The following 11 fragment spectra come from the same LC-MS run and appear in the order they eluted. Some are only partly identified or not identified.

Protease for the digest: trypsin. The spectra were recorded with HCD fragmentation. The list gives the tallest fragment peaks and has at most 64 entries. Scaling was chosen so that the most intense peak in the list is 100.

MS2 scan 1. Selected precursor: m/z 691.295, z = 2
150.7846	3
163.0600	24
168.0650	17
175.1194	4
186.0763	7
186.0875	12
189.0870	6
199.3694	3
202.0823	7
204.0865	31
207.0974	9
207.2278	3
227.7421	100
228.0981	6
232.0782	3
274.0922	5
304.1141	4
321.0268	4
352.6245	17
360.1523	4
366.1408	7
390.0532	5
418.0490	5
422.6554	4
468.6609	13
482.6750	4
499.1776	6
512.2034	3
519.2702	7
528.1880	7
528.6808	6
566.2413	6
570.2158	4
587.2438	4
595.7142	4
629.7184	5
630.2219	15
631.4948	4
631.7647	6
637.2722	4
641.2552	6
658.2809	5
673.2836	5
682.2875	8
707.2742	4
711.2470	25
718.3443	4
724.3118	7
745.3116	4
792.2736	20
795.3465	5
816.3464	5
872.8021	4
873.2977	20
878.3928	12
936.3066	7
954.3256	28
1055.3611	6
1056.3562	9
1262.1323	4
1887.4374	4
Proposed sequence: GQTN[Deamidated]NAASASASNST
Certainty: 65%
Could also be: GQTNN[Deamidated]AASASASNST (confidence 20%)
These differ only in where the modification sits.
Fragment assignments for the first candidate: 186.0875 -> b2; 189.0870 -> y2-H2O; 207.0974 -> y2; 304.1141 -> y3-NH3; 499.1776 -> b5-NH3; 566.2413 -> y6; 570.2158 -> b6-NH3; 587.2438 -> b6; 637.2722 -> y7; 641.2552 -> b7-NH3; 658.2809 -> b7; 682.2875 -> p-H2O(2+); 724.3118 -> y8; 745.3116 -> b8; 795.3465 -> y9; 816.3464 -> b9

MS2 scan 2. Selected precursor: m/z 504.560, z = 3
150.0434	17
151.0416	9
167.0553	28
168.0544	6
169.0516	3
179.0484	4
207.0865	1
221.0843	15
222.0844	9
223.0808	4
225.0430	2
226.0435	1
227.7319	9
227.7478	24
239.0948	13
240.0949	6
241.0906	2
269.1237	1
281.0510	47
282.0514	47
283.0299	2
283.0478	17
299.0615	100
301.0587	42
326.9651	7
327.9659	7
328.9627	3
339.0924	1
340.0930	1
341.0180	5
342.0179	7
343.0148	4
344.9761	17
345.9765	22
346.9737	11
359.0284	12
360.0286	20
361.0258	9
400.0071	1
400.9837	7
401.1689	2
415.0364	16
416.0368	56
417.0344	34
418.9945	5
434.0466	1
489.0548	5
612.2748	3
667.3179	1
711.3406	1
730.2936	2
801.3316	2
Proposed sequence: GPNGASAGVAAQHSQC[Carbamidomethyl]
Certainty: 45%
Fragment assignments: 179.0484 -> y1; 269.1237 -> b3; 401.1689 -> y7(2+); 612.2748 -> b8; 667.3179 -> b15(2+); 711.3406 -> b9; 730.2936 -> y6; 801.3316 -> y7

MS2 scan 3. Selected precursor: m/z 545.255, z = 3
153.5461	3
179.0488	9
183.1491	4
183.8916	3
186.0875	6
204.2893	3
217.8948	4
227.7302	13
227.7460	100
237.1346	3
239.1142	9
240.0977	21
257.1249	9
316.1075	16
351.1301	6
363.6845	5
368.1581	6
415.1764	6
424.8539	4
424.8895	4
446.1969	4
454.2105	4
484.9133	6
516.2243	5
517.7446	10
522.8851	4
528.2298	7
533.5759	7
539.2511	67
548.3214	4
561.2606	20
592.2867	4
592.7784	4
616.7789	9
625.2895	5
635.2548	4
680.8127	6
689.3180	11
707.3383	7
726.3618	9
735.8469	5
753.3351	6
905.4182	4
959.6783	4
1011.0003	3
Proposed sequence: QQQQSGNHPITVHC[Carbamidomethyl]
Certainty: 99%
Theoretical neutral mass: 1632.7427 Da
Share of listed intensity explained: 51%
Fragment assignments: 179.0488 -> y1; 237.1346 -> internal VH; 239.1142 -> b2-H2O; 240.0977 -> b2-NH3; 257.1249 -> b2; 316.1075 -> y2; 363.6845 -> y6(2+); 368.1581 -> b3-NH3; 415.1764 -> y3; 516.2243 -> y4; 517.7446 -> y9(2+); 539.2511 -> p-H2O(3+); 548.3214 -> internal PITVH; 561.2606 -> y10(2+); 616.7789 -> y11-NH3(2+); 625.2895 -> y11(2+); 680.8127 -> y12-NH3(2+); 689.3180 -> y12(2+); 726.3618 -> y6

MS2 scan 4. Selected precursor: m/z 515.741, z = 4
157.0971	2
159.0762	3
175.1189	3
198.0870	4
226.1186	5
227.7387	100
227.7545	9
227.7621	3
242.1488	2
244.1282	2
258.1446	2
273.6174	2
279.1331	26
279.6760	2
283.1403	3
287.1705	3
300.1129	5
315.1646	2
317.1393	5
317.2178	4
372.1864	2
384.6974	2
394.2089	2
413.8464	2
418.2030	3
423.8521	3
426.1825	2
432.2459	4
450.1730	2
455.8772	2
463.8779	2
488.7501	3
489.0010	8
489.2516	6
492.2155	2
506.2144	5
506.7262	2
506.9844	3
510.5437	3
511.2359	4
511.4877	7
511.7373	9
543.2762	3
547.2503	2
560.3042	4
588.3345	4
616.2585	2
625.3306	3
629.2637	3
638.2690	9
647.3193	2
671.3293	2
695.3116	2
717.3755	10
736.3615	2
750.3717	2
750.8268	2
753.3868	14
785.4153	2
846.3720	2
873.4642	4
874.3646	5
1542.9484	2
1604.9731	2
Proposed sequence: C[Carbamidomethyl]RPC[Carbamidomethyl]GSGVHYTPQQN[Deamidated]GLK
Certainty: 90%
Theoretical neutral mass: 2058.9364 Da
Share of listed intensity explained: 22%
Fragment assignments: 300.1129 -> b2-NH3; 317.1393 -> b2; 317.2178 -> y3; 384.6974 -> y7-NH3(2+); 432.2459 -> y4; 506.2144 -> b9(2+); 511.2359 -> p-H2O(4+); 511.4877 -> p-NH3(4+); 511.7373 -> p-NH3(4+) M+1; 543.2762 -> y5-NH3; 560.3042 -> y5; 629.2637 -> b11-H2O(2+); 638.2690 -> b11(2+); 671.3293 -> y6-NH3; 750.8268 -> b13(2+); 785.4153 -> y7; 846.3720 -> a8; 874.3646 -> b8

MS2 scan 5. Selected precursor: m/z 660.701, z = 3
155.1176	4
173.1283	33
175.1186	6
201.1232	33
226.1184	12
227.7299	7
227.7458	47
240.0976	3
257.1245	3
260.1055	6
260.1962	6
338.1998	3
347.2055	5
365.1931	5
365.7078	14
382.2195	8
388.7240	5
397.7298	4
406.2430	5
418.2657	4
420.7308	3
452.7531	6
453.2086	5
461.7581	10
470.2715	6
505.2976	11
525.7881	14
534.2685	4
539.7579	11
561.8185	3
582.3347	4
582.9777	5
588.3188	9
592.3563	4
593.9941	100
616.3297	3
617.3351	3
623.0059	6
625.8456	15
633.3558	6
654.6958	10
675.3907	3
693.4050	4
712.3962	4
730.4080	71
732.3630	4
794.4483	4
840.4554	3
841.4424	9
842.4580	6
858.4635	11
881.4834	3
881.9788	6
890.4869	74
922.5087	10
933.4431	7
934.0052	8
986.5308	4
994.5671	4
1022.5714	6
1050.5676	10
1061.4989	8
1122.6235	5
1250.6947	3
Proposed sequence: LSPQRPLTTQQPQSGTLK
Certainty: 99%
Theoretical neutral mass: 1979.0800 Da
Share of listed intensity explained: 68%
Fragment assignments: 173.1283 -> a2; 201.1232 -> b2; 226.1184 -> internal PQ; 257.1245 -> internal QQ; 260.1962 -> y2; 365.7078 -> y7(2+); 382.2195 -> internal PQR; 418.2657 -> y4; 420.7308 -> y8-H2O(2+); 505.2976 -> y5; 561.8185 -> b10(2+); 582.3347 -> b5; 592.3563 -> internal PQRPL; 593.9941 -> y16(3+); 616.3297 -> y6-NH3; 617.3351 -> b11-NH3(2+); 623.0059 -> y17(3+); 625.8456 -> b11(2+); 633.3558 -> y6; 654.6958 -> p-H2O(3+); 693.4050 -> internal PQRPLT; 712.3962 -> y7-H2O; 730.4080 -> y7; 840.4554 -> y8-H2O; 841.4424 -> y8-NH3; 858.4635 -> y8; 881.4834 -> y16-H2O(2+); 881.9788 -> y16-NH3(2+); 890.4869 -> y16(2+); 934.0052 -> y17(2+); 986.5308 -> y9; 994.5671 -> b9; 1122.6235 -> b10; 1250.6947 -> b11

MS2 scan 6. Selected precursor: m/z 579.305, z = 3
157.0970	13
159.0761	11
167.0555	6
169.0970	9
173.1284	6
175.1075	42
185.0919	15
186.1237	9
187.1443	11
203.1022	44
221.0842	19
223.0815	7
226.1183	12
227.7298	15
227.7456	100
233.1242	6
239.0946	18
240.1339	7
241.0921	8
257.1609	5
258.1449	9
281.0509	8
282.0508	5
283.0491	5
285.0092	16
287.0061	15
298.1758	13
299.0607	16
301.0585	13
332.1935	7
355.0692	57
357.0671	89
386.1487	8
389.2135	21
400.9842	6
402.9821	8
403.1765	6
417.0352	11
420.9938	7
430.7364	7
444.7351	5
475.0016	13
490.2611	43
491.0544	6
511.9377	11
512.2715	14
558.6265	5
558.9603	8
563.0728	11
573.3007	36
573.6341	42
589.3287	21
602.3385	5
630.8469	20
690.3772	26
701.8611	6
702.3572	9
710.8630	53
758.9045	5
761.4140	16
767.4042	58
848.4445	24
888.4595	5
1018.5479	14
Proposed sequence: TTIC[Carbamidomethyl]GK[Carbamidomethyl]GLSATVTGGQK
Certainty: 75%
Fragment assignments: 159.0761 -> internal SA; 175.1075 -> a2; 185.0919 -> b2-H2O; 203.1022 -> b2; 257.1609 -> y2-H2O; 258.1449 -> y2-NH3; 298.1758 -> b3-H2O; 332.1935 -> y3; 389.2135 -> y4; 403.1765 -> internal C[Carbamidomethyl]GK[Carbamidomethyl]; 444.7351 -> b8(2+); 490.2611 -> y5; 511.9377 -> y15(3+); 512.2715 -> y15(3+) M+1; 573.3007 -> p-H2O(3+); 573.6341 -> p-NH3(3+); 589.3287 -> y6; 602.3385 -> y12(2+); 630.8469 -> y13(2+); 690.3772 -> y7; 701.8611 -> y14-H2O(2+); 702.3572 -> y14-H2O(2+) M+1; 710.8630 -> y14(2+); 761.4140 -> y8; 767.4042 -> y15(2+); 848.4445 -> y9; 888.4595 -> b8; 1018.5479 -> y11

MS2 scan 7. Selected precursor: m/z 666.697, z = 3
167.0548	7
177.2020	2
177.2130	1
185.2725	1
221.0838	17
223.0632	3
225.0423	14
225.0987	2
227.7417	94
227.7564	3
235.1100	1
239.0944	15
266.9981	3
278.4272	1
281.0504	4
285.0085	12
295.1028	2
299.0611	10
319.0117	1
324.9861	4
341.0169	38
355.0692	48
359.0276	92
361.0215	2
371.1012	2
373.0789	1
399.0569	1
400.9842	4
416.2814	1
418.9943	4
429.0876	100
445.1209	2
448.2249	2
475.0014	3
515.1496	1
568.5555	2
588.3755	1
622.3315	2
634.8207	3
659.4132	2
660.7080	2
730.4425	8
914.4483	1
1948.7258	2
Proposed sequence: SHLGGAVFSGAGNIAAATGLVK
Certainty: 90%
Theoretical neutral mass: 1997.0694 Da
Share of listed intensity explained: 4%
Fragment assignments: 225.0987 -> b2; 416.2814 -> y4; 448.2249 -> b10-H2O(2+); 588.3755 -> y6; 622.3315 -> b7; 634.8207 -> b14(2+); 659.4132 -> y7; 730.4425 -> y8

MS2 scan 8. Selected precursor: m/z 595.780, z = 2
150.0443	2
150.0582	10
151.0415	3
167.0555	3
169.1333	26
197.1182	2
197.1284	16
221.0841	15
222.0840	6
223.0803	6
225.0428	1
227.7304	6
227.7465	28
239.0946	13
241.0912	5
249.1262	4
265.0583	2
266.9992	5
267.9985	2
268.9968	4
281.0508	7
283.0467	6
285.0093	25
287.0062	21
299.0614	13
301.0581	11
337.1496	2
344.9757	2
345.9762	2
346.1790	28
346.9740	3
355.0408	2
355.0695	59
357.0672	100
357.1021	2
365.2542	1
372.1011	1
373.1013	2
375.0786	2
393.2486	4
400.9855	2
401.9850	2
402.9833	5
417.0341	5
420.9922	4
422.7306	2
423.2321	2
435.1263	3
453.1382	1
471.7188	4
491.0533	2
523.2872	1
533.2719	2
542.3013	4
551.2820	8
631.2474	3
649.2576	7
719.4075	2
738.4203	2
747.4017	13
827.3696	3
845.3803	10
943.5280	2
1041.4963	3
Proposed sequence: S[Phospho]PTSPVPVPVM
Certainty: 70%
Could also be: SPTS[Phospho]PVPVPVM (confidence 20%)
These differ only in where the modification sits.
Fragment assignments for the first candidate: 150.0582 -> y1; 249.1262 -> y2; 265.0583 -> b2; 346.1790 -> y3; 435.1263 -> b4-H2O; 453.1382 -> b4; 542.3013 -> y5; 551.2820 -> b6-H3PO4; 631.2474 -> b6-H2O; 649.2576 -> b6; 738.4203 -> y7; 747.4017 -> b8-H3PO4; 827.3696 -> b8-H2O; 845.3803 -> b8; 943.5280 -> b10-H3PO4; 1041.4963 -> b10

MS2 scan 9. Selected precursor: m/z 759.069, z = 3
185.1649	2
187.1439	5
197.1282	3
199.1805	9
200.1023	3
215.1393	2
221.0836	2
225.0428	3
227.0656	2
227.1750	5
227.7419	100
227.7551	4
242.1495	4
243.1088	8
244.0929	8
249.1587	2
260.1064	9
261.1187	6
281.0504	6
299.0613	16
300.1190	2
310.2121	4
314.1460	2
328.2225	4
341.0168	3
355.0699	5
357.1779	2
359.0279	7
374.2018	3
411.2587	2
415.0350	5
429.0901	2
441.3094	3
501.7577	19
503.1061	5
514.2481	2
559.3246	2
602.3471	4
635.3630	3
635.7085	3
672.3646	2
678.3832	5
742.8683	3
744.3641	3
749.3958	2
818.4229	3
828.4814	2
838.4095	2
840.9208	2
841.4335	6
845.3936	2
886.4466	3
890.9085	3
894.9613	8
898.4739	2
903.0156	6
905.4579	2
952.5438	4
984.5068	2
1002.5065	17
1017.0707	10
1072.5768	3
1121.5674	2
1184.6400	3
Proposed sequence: IITITGTQDQIQNAQYLLQN
Certainty: 90%
Theoretical neutral mass: 2274.1856 Da
Share of listed intensity explained: 15%
Fragment assignments: 199.1805 -> a2; 227.1750 -> b2; 243.1088 -> y2-H2O; 244.0929 -> y2-NH3; 261.1187 -> y2; 310.2121 -> b3-H2O; 328.2225 -> b3; 357.1779 -> y3-NH3; 374.2018 -> y3; 441.3094 -> b4; 828.4814 -> b8; 1184.6400 -> b11

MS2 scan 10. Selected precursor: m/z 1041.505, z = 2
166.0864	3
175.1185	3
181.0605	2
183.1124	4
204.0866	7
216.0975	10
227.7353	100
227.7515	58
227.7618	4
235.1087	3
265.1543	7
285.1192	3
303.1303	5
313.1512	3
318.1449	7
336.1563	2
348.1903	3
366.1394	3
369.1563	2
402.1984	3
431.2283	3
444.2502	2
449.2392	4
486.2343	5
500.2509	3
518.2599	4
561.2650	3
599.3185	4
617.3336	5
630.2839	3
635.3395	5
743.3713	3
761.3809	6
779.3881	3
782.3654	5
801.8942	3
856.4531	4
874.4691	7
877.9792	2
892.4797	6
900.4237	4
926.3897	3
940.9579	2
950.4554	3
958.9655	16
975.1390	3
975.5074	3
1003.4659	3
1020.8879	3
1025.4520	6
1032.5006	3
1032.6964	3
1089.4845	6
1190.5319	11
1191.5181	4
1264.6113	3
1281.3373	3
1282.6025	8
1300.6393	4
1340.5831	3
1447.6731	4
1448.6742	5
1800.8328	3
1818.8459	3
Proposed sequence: LSFTSVGSITSGYSQSSQVF
Certainty: 90%
Theoretical neutral mass: 2080.9953 Da
Share of listed intensity explained: 29%
Fragment assignments: 166.0864 -> y1; 183.1124 -> b2-H2O; 265.1543 -> y2; 285.1192 -> internal SQS-H2O; 303.1303 -> internal SQS; 318.1449 -> internal SFT-H2O; 336.1563 -> internal SFT; 348.1903 -> b3; 402.1984 -> internal SSQV; 431.2283 -> b4-H2O; 449.2392 -> b4; 518.2599 -> b5-H2O; 617.3336 -> b6-H2O; 635.3395 -> b6; 761.3809 -> b8-H2O; 779.3881 -> b8; 782.3654 -> y7; 874.4691 -> b9-H2O; 892.4797 -> b9; 975.5074 -> b10-H2O; 1032.5006 -> p-H2O(2+); 1089.4845 -> y10; 1190.5319 -> y11; 1300.6393 -> b13; 1447.6731 -> y14; 1448.6742 -> y14 M+1; 1800.8328 -> b18-NH3

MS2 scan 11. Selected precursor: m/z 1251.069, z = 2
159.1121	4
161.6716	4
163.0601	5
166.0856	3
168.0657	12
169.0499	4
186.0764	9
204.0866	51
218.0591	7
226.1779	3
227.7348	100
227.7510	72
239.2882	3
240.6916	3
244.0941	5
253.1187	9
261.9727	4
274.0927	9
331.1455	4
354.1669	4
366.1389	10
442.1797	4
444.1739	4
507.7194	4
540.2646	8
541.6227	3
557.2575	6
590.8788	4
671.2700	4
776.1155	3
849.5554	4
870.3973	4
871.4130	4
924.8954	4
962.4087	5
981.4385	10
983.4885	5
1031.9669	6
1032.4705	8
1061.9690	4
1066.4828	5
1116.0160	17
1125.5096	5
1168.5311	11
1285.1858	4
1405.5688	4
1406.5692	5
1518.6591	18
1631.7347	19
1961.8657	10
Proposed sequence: ADQELMTYSHDNIIC[Carbamidomethyl]GITSVSF
Certainty: 90%
Theoretical neutral mass: 2500.1250 Da
Share of listed intensity explained: 32%
Fragment assignments: 166.0856 -> y1; 253.1187 -> y2; 331.1455 -> internal IC[Carbamidomethyl]G; 444.1739 -> b4; 540.2646 -> y5; 557.2575 -> b5; 671.2700 -> b6-NH3; 870.3973 -> y8; 924.8954 -> b16(2+); 981.4385 -> b17(2+); 983.4885 -> y9; 1031.9669 -> b18(2+); 1032.4705 -> b18(2+) M+1; 1066.4828 -> b19-H2O(2+); 1116.0160 -> b20-H2O(2+); 1168.5311 -> b21(2+); 1405.5688 -> b12; 1406.5692 -> b12 M+1; 1518.6591 -> b13; 1631.7347 -> b14; 1961.8657 -> b17